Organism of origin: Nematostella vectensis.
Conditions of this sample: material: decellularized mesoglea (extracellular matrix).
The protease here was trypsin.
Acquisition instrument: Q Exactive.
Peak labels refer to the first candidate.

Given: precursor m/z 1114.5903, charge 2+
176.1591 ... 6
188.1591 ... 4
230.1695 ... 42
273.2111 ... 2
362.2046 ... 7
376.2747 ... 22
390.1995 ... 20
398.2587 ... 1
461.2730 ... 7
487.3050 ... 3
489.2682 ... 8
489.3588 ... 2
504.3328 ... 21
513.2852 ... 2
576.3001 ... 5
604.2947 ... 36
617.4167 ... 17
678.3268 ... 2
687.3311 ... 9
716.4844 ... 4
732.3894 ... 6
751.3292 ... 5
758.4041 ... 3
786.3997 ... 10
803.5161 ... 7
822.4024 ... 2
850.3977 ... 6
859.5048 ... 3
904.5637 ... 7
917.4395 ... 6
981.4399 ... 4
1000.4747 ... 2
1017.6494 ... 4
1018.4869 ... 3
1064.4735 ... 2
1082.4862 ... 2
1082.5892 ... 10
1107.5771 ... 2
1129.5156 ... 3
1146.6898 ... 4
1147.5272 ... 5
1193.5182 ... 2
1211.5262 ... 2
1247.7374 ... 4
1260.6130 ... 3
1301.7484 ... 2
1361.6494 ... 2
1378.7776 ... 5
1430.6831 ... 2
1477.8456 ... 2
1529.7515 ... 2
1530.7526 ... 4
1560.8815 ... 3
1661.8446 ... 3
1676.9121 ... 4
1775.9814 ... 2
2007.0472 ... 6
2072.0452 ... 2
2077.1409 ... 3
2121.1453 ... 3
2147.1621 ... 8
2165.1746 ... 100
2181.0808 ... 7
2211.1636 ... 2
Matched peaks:
* 376.27 = y1 +K(+229.16)
* 504.33 = y2 +Q
* 617.42 = y3 +I
* 716.48 = y4 +V
* 803.52 = y5 +S
* 904.56 = y6 +T
* 1017.65 = y7 +L
* 1146.69 = y8 +E
* 1247.74 = y9 +T
* 1378.78 = y10 +M
* 1477.85 = y11 +V
* 390.20 = b1 +(+229.16)-C(+57.02)
* 489.27 = b2 +V
* 604.29 = b3 +D
* 751.33 = b4 +M(+15.99)
* 850.40 = b5 +V
* 981.44 = b6 +M
* 1082.49 = b7 +T
* 1211.53 = b8 +E
* 487.31 = y2-17
* 1560.88 = y12-64
* 687.33 = b4-64
* 786.40 = b5-64
* 917.44 = b6-64
* 1018.49 = b7-64
* 1064.47 = b7-18
* 1147.53 = b8-64
* 1193.52 = b8-18
* 1260.61 = b9-64
* 362.20 = a1
* 461.27 = a2
* 576.30 = a3
* 822.40 = a5
* 1082.59 = parent-64^2
* 230.17 = whole tag
Candidate: (+229.16)-C(+57.02)VDM(+15.99)VMTELTSVIQK(+229.16), 99%
Error: -0.3 ppm | Cleavages seen: 14 of 14 | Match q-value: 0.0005 | Source protein: dynamin GTPase (NEMVEDRAFT_v1g174867, A7SVT4) | Residues: 427-441 | Measured neutral mass: 2227.166 Da